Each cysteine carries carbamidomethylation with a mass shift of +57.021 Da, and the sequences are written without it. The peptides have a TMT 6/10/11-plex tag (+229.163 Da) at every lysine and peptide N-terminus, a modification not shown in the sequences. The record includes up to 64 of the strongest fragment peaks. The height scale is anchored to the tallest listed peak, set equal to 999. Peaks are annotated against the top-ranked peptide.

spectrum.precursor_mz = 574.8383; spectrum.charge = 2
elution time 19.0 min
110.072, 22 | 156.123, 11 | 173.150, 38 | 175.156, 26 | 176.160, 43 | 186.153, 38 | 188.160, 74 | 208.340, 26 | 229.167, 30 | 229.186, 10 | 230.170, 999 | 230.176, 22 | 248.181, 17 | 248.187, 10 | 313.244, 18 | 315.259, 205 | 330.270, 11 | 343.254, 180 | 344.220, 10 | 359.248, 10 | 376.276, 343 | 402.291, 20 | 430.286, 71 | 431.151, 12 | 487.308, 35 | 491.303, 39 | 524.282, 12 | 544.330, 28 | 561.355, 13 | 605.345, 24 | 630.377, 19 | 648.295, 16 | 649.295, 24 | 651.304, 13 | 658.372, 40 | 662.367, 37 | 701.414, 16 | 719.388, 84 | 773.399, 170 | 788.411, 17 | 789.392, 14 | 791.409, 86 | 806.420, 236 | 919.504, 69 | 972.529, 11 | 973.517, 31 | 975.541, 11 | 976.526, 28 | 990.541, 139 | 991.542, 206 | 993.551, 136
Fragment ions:
whole tag: 230.170
a1: 315.259
b1: 343.254
y1-17: 359.248
y1: 376.276
a2: 402.291
b2: 430.286
b3: 487.308
y2: 491.303
b4: 544.330
y3: 605.345
a5: 630.377
b5: 658.372
y4: 662.367
y5: 719.388
b6: 773.399
y6-18: 788.411
y6-17: 789.392
y6: 806.420
Putative IDs:
1. ISGGNDK (99%)
PTMs: only the fixed ones
Elemental formula: C43[13C]8H87N11[15N]2O16
Theoretical neutral mass: 1147.6603 Da
Precursor mass error: +1.5 ppm
Explained intensity: 68%
Cleavages seen: 6 of 6
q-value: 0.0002
Protein match: Small ribosomal subunit protein eS6 (RPS6, P62753)
Residues: 52-58
Species: Homo sapiens
Precursor neutral mass: 1147.662 Da
Order not shown by the fragments: none

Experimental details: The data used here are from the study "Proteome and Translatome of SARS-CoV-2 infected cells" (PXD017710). The material is from Homo sapiens. The sample: run type: fraction series; material: cells; fraction: 4. Protease: trypsin. Fragmentation: HCD; instrument: Q Exactive HF.